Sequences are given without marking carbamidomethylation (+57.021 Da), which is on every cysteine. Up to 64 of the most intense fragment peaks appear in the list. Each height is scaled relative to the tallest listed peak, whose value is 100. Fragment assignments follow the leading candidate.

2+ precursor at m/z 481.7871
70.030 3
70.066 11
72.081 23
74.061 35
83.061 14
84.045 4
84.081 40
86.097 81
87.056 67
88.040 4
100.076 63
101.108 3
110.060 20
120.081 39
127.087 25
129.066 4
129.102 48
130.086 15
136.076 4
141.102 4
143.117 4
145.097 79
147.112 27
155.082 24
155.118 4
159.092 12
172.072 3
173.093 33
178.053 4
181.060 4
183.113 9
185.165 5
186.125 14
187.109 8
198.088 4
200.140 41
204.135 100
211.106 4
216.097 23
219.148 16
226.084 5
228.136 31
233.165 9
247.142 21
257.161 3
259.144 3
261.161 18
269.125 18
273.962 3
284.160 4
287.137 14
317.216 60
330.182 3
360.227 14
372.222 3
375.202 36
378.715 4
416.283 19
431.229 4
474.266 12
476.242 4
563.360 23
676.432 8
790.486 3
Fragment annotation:
147.112 → y(1) +K
204.135 → y(2) +G
317.216 → y(3) +I
416.283 → y(4) +V
563.360 → y(5) +F
676.432 → y(6) +I
790.486 → y(7) +N
173.093 → b(2) +AT
287.137 → b(3) +N
129.102 → y(1)-H2O
130.086 → y(1)-NH3
186.125 → y(2)-H2O
187.109 → y(2)-NH3
155.082 → b(2)-H2O
269.125 → b(3)-H2O
145.097 → a(2)
259.144 → a(3)
198.088 → internal TN-H2O
200.140 → internal NI-CO
216.097 → internal TN
228.136 → internal NI
233.165 → internal IF-CO
261.161 → internal IF
375.202 → internal NIF
72.081 → immonium V
74.061 → immonium T
84.081 → immonium K-NH3
86.097 → immonium L/I
87.056 → immonium N
101.108 → immonium K
120.081 → immonium F
Ranked matches:
1. ATNIFVIGK | 99%
Mass error: -0.0 ppm
Matched intensity: 76%
Backbone bonds with an ion: 7 of 8
Source protein: 40S ribosomal protein S4 (Tb11.02.1085, Q386F2)
Protein's organism: Trypanosoma brucei
Neutral mass: 961.560 Da
Stretches of unproven order: A1-T2

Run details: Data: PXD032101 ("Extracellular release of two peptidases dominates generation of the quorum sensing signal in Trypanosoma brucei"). The sample material stems from Trypanosoma brucei. The peptides come from proteins digested with trypsin. The data come from Q Exactive.